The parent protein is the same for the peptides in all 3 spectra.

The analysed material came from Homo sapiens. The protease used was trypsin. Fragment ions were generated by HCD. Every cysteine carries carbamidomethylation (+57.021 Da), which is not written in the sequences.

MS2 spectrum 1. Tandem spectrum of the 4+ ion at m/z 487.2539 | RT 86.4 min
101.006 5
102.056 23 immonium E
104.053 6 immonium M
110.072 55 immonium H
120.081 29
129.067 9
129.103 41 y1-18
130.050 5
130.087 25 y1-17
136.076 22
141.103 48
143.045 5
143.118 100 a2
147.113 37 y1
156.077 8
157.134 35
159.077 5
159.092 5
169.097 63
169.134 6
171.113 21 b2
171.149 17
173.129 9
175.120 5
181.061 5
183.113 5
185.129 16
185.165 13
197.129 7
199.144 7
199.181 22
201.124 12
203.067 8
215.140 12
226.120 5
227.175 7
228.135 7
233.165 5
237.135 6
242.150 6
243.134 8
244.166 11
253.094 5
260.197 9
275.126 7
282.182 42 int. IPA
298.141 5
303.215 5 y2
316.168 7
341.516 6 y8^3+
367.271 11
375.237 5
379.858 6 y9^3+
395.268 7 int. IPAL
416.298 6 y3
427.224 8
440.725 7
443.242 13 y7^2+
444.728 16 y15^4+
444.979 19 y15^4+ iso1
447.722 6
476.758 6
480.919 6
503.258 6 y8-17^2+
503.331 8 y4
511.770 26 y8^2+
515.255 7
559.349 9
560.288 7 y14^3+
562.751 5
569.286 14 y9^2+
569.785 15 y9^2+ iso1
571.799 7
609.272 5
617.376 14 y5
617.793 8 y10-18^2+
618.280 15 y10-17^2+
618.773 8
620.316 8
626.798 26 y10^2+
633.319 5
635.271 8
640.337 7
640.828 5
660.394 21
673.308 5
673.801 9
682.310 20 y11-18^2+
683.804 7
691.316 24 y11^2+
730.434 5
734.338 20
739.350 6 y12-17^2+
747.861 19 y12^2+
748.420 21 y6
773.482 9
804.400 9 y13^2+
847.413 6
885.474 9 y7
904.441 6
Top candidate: GIPALIEN[+0.9840]DHHMNSIRK
P(correct): 0.99

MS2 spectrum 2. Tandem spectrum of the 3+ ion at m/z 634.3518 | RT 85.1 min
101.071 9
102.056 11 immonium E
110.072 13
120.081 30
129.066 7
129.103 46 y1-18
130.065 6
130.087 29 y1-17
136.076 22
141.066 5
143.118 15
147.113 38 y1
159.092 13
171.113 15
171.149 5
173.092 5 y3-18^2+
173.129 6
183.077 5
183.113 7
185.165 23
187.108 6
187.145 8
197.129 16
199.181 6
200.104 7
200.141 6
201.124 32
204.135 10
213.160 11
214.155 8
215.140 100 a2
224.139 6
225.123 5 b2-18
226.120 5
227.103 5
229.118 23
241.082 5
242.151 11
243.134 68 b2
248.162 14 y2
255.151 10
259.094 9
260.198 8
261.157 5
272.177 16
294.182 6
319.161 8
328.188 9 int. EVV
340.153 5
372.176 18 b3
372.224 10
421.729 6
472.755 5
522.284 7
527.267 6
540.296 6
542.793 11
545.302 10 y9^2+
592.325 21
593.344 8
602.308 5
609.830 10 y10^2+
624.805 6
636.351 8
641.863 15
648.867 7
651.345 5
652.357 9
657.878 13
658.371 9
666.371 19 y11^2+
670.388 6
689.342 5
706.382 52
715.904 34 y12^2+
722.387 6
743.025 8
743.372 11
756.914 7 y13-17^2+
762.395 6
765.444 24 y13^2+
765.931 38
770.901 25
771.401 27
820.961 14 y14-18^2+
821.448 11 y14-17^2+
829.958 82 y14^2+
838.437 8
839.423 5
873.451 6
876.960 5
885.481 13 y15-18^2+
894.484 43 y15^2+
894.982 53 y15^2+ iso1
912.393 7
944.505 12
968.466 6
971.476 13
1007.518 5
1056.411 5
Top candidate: IEEVVLEARTIERN[+0.9840]TK
P(correct): 0.99

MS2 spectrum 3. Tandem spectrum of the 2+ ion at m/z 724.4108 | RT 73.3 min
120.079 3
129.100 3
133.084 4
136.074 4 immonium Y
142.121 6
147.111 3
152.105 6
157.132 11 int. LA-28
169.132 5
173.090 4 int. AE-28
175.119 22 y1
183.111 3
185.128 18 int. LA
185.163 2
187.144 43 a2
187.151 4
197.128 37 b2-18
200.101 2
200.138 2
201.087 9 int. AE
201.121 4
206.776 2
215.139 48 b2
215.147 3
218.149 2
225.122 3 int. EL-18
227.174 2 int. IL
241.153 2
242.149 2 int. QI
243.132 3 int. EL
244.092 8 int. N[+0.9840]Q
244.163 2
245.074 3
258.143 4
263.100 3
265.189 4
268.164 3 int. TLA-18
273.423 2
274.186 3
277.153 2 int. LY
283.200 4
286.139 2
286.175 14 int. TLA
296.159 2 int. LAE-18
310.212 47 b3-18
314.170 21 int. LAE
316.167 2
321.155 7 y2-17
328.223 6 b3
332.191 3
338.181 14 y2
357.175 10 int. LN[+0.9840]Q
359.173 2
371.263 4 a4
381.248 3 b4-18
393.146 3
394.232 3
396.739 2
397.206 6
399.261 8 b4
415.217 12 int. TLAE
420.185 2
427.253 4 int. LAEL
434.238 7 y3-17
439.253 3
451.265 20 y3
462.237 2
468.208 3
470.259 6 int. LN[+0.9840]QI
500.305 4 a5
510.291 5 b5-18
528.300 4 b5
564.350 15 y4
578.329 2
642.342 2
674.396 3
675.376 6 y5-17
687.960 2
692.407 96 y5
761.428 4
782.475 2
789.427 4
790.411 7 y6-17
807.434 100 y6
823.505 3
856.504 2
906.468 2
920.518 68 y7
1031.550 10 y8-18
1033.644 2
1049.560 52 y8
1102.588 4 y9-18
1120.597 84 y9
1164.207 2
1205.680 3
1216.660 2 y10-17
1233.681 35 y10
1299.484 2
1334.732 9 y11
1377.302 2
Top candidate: LTLAELN[+0.9840]QILYR
P(correct): 0.99

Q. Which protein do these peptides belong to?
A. Glycogen debranching enzyme (AGL, P35573).